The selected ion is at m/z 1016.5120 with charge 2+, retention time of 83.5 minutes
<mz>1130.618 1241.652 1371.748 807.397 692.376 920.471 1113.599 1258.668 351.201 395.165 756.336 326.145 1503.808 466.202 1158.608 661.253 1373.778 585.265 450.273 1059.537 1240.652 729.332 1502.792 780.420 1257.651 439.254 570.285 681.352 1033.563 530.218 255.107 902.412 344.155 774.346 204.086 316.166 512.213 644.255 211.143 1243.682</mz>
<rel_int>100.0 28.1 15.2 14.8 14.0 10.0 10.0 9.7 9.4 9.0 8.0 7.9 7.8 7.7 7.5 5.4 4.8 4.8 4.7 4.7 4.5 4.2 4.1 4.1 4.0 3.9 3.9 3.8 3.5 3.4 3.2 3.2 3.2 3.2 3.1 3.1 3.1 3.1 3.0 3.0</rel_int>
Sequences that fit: {"AGGSAS[Formyl]AMLQPLLDNQVGFK": "90%"}
Calculated monoisotopic mass: 2031.0095 Da | Mass error: -0.0 ppm | Share of listed intensity explained: 80% | From protein: Proteasome subunit beta type-1 (PSMB1, P20618) | Position in protein: 165-184 | Protein's organism: Homo sapiens | Order not fixed by the main ion series: A1-A5, S6-A7, N15-Q16, G18-K20
Peaks accounted for: 1130.618 (y10) | 1241.652 (y11-NH3) | 1371.748 (y12) | 807.397 (y7) | 692.376 (y6) | 920.471 (y8) | 1113.599 (y10-NH3) | 1258.668 (y11) | 351.201 (y3) | 756.336 (b9-H2O) | 326.145 (b5-H2O) | 661.253 (b8) | 450.273 (y4) | 1240.652 (y11-H2O) | 1502.792 (y13) | 439.254 (internal PLLD) | 681.352 (internal PLLDNQ) | 1033.563 (y9) | 530.218 (b7) | 255.107 (b4-H2O) | 902.412 (b10) | 344.155 (b5) | 774.346 (b9) | 316.166 (internal AML) | 512.213 (b7-H2O) | 211.143 (internal PL)

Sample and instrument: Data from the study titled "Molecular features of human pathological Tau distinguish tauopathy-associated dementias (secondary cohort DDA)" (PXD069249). In terms of species, the sample is from Homo sapiens. Conditions of this sample: material: brain tissue, Brodmann area 39; extract: sarkosyl-insoluble fraction; clinical group: progressive supranuclear palsy. The peptides come from proteins digested with trypsin. Which instrument and fragmentation? Q Exactive HF and HCD.